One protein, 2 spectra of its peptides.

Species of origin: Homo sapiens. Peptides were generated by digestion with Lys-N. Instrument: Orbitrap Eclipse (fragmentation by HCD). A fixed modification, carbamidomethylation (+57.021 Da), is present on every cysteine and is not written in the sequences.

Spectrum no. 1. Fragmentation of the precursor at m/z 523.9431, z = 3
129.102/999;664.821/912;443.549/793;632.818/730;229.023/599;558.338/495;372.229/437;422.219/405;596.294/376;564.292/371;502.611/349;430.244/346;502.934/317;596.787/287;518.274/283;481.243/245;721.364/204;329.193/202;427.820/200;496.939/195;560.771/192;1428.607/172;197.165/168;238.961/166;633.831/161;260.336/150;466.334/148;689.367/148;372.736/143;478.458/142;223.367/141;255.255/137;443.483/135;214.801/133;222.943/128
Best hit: KIHADM[+15.9949]DGKKTPRG (near certain)
Fragment annotation:
664.821  y12^2+
443.549  y12^3+
632.818  y12-CH4SO^2+
558.338  y5
372.229  y7^2+
596.294  y11^2+
564.292  y11-CH4SO^2+
502.611  precursor-CH4SO^3+
430.244  y4
518.274  precursor-NH3^3+
481.243  y13^3+
721.364  y13^2+
329.193  y3
560.771  y10^2+
689.367  y13-CH4SO^2+

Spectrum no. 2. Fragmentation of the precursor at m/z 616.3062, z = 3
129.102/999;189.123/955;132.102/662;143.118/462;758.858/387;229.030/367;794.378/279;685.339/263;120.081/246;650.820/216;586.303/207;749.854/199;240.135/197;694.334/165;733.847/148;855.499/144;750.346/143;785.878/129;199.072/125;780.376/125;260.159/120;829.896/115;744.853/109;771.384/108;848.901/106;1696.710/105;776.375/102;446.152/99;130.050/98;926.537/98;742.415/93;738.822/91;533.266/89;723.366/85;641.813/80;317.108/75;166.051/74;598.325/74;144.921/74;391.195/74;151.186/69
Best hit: KEGGKELLSNDESEAAGL (near certain)
Fragment annotation:
189.123  y2
132.102  y1
758.858  b14^2+
794.378  b15^2+
685.339  b13-H2O^2+
650.820  b12^2+
586.303  b11^2+
749.854  b14-H2O^2+
240.135  b2-H2O
694.334  b13^2+
855.499  b8
750.346  b14-NH3^2+
785.878  b15-NH3^2+
260.159  y3
829.896  b16^2+
446.152  int(SNDE)
742.415  b7
641.813  b12-H2O^2+
317.108  int(SND)

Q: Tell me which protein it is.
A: PH and SEC7 domain-containing protein 3 (PSD3, Q9NYI0).

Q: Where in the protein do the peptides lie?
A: KIHADMDGKKTPRG (795-808), KEGGKELLSNDESEAAGL (989-1006).

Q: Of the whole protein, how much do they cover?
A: covered=32; length=1048 residues; coverage=3%